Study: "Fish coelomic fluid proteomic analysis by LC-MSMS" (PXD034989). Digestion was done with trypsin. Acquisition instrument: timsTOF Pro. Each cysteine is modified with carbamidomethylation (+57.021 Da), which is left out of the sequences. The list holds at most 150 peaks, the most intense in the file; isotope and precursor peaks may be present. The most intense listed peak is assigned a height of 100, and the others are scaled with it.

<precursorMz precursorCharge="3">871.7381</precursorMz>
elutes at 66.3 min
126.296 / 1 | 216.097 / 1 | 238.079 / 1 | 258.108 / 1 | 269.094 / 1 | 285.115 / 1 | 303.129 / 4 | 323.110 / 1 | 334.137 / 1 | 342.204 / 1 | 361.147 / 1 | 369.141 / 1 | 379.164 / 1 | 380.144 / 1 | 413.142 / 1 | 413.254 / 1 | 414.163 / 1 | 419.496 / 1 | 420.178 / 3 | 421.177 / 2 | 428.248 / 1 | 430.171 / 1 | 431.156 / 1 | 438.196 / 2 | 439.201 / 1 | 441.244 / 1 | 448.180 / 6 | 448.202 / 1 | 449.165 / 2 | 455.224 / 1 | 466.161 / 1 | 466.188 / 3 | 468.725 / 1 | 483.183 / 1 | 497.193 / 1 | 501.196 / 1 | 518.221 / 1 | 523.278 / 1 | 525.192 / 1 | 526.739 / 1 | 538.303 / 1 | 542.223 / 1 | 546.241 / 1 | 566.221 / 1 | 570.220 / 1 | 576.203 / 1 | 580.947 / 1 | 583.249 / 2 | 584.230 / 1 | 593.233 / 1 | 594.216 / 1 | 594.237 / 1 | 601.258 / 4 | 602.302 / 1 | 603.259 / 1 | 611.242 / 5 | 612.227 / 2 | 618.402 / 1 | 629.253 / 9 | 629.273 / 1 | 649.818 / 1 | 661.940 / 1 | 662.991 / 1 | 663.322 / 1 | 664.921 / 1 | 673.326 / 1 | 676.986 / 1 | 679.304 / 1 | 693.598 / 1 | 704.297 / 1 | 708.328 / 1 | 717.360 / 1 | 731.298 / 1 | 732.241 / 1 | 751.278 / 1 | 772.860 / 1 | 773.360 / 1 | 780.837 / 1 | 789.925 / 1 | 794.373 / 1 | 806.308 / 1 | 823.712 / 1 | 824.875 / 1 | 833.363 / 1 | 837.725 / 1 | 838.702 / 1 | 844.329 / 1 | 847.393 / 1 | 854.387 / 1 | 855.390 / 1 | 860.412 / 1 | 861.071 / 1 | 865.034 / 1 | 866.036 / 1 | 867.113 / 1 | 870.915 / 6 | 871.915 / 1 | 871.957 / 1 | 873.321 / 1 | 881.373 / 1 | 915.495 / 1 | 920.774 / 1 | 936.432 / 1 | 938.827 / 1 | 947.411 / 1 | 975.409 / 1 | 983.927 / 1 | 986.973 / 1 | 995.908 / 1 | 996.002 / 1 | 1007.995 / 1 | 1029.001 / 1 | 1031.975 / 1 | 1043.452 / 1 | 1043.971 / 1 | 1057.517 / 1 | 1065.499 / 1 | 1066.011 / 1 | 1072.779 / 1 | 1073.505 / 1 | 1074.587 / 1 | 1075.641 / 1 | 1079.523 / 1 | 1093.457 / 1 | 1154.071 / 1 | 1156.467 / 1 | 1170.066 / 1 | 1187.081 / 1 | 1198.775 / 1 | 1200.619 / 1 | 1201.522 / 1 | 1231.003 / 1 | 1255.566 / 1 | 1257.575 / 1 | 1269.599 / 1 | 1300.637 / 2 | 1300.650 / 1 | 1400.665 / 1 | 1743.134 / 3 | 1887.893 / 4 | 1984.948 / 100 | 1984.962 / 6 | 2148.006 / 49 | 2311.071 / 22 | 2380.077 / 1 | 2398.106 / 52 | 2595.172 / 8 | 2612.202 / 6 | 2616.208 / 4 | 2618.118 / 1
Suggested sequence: SQSYYPFPVEDEQECLNVRPR, very likely, 90%
Chemical formula: C114H169N31O38S
Monoisotopic mass: 2612.1966 Da
Precursor mass error: -1.6 ppm
Matched intensity: 73%
Bond coverage: 8 of 20
Measured neutral mass: 2612.192 Da
Fragment assignments:
y10 1300.637
y11^2+ 708.328
y12^2+ 772.860
y15 1887.893
y16 1984.948
y17 2148.006
y18 2311.071
y19 2398.106
b2 216.097
b3 303.129
b4 466.188
b5 629.253
y17-H2O^2+ 1065.499
y19-H2O 2380.077
b3-H2O 285.115
b4-H2O 448.180
b4-NH3 449.165
b5-H2O 611.242
b5-NH3 612.227
a4 438.196
a5 601.258
int(EQ) 258.108
int(SYY) 414.163
int(QSYY) 542.223
a4 iso1 439.201
y12^2+ iso1 773.360